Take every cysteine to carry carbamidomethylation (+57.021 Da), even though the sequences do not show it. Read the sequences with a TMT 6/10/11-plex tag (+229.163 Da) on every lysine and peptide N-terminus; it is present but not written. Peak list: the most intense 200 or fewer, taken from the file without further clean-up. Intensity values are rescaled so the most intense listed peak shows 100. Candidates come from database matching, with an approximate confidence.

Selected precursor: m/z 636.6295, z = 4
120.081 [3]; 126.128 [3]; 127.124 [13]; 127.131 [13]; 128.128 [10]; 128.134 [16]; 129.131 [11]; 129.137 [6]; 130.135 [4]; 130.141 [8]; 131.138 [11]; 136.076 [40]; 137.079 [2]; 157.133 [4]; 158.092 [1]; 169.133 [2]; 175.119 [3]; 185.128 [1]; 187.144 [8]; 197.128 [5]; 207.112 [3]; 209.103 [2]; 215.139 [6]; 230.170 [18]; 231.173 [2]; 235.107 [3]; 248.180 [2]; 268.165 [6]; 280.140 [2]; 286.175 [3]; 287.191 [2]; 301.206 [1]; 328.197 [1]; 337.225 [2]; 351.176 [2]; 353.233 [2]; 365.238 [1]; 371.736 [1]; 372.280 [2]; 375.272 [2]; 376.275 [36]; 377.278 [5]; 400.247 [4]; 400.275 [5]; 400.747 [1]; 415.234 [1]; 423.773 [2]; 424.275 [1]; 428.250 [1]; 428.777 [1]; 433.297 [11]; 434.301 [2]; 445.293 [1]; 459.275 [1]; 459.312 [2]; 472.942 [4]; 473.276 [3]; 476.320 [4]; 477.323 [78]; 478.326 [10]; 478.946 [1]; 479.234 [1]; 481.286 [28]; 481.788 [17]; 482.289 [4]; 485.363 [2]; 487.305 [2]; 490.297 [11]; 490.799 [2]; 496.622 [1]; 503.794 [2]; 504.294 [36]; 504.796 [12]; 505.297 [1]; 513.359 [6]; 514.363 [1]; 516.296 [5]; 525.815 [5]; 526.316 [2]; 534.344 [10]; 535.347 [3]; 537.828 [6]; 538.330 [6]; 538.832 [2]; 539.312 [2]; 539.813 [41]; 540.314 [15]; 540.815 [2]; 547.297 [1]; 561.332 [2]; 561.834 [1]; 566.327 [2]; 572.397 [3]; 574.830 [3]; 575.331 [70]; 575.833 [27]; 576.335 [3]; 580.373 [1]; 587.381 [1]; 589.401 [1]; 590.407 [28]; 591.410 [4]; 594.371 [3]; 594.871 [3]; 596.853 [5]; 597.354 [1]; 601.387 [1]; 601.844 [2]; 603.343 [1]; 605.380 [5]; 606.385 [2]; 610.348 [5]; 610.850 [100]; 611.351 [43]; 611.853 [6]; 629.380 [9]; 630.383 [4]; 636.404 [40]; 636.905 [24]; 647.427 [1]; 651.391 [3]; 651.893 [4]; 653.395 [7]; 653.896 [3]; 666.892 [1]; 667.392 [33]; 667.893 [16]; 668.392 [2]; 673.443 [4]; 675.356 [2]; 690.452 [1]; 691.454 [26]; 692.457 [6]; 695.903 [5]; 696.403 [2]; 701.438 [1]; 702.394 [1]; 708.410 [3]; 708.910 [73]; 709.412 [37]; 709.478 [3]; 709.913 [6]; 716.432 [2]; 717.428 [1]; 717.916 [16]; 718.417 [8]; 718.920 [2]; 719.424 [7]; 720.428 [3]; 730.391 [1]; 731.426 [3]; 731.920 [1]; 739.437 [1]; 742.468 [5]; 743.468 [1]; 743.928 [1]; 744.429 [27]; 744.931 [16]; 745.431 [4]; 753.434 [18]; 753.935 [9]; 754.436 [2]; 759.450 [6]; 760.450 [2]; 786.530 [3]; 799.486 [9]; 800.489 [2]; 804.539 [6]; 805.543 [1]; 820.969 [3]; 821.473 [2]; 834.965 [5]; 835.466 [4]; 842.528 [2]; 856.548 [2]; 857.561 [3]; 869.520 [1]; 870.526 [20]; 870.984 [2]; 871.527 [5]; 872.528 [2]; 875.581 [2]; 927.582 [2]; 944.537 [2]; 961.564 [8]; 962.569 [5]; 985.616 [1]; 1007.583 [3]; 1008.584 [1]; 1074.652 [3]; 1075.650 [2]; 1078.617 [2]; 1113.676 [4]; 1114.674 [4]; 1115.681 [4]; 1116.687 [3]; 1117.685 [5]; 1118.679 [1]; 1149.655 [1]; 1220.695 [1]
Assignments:
376.275: y1 +K
477.323: y2 +T
590.407: y3 +L
691.454: y4 +T
804.539: y5 +L
875.581: y6 +A
301.206: b1 +A
459.275: b3 +SA
516.296: b4 +G
629.380: b5 +L
742.468: b6 +L
799.486: b7 +G
870.526: b8 +A
1007.583: b9 +H
504.294: b9 2+
1078.617: b10 +A
539.813: b10 2+
1149.655: b11 +A
575.331: b11 2+
1220.695: b12 +A
610.850: b12 2+
667.392: b13 2+ +I
717.916: b14 2+ +T
753.434: b15 2+ +A
834.965: b16 2+ +Y
459.312: y2-H2O
572.397: y3-H2O
287.191: y3-NH3 2+
673.443: y4-H2O
337.225: y4-H2O 2+
786.530: y5-H2O
857.561: y6-H2O
653.395: y10-H2O 2+
566.327: b11-H2O 2+
601.844: b12-H2O 2+
708.910: b14-H2O 2+
744.429: b15-H2O 2+
601.387: a5
842.528: a8
157.133: AI-CO internal
185.128: AI internal
187.144: IT-CO internal
197.128: IT-H2O internal
207.112: AY-CO internal
209.103: AH internal
215.139: IT internal
235.107: AY internal
268.165: AIT-H2O internal
280.140: AHA internal
286.175: AIT internal
351.176: AHAA internal
136.076: imm Y
230.170: cleaved tag
126.128: reporter ion
127.124: reporter ion
127.131: reporter ion
128.128: reporter ion
128.134: reporter ion
129.131: reporter ion
129.137: reporter ion
130.135: reporter ion
130.141: reporter ion
131.138: reporter ion
137.079: imm Y iso1
231.173: cleaved tag iso1
377.278: y1 iso1
478.326: y2 iso1
504.796: b9 2+ iso1
505.297: b9 2+ iso2
540.314: b10 2+ iso1
540.815: b10 2+ iso2
575.833: b11 2+ iso1
576.335: b11 2+ iso2
591.410: y3 iso1
611.351: b12 2+ iso1
611.853: b12 2+ iso2
630.383: b5 iso1
653.896: y10-H2O 2+ iso1
667.893: b13 2+ iso1
668.392: b13 2+ iso2
692.457: y4 iso1
709.412: b14-H2O 2+ iso1
709.913: b14-H2O 2+ iso2
718.417: b14 2+ iso1
718.920: b14 2+ iso2
743.468: b6 iso1
744.931: b15-H2O 2+ iso1
745.431: b15-H2O 2+ iso2
753.935: b15 2+ iso1
754.436: b15 2+ iso2
800.489: b7 iso1
805.543: y5 iso1
835.466: b16 2+ iso1
871.527: b8 iso1
1008.584: b9 iso1
Ranked matches:
- ASAGLLGAHAAAITAYALTLTK 99%
Modifications: only the fixed ones
Theoretical neutral mass: 2542.4889 Da
Mass error: +0.0 ppm
Bond coverage: 20 of 21
Likely co-fragmented peptide: GLIPVFALGR, charge 2, m/z 636.41; its peaks: y1 175.119, b2 400.275, b3 513.359, b5 709.478, y7 759.450, b6 856.548, y8 872.528, b7 927.582, y9 985.616

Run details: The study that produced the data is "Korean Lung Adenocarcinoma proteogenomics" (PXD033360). This one is from Homo sapiens. Sample conditions: material: lung tissue; clinical group: never-smoker lung adenocarcinoma without EGFR or ALK alteration; extract: tryptic peptides, high-pH reversed-phase fraction, global proteome; fraction: 9. Digested with trypsin. Spectra were recorded on Q Exactive using HCD fragmentation.